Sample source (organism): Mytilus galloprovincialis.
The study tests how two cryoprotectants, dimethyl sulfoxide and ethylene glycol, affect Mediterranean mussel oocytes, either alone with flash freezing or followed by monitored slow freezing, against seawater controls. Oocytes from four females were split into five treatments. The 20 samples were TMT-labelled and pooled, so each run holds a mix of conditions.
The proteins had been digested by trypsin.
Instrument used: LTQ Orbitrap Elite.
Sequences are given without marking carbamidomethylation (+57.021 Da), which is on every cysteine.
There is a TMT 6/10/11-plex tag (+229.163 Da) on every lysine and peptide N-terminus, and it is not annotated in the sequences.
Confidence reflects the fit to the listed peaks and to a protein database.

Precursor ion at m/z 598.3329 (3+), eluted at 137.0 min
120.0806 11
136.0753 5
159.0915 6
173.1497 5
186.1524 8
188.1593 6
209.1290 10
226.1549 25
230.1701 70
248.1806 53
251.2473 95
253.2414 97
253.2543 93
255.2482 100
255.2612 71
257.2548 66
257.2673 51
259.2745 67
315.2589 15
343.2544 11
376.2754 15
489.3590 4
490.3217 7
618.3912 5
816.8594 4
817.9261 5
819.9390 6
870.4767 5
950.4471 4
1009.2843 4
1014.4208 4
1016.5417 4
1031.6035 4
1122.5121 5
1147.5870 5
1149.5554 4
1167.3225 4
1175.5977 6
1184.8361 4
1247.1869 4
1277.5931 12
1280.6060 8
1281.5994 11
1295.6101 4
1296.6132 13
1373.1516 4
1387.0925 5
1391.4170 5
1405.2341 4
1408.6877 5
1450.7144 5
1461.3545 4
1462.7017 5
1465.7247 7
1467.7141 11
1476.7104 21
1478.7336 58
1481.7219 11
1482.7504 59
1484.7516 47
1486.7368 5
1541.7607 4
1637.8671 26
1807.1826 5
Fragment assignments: 376.2754 [y1], 489.3590 [y2], 870.4767 [y5], 343.2544 [b1], 490.3217 [b2], 1175.5977 [b8], 315.2589 [a1], 120.0806 [imm. F], 136.0753 [imm. Y], 230.1701 [tag ion]
First choice: LFQAAYTEEIK + a sodium ion in place of a proton (+21.982 Da) (site open), toss-up
Measured neutral mass: 1791.977 Da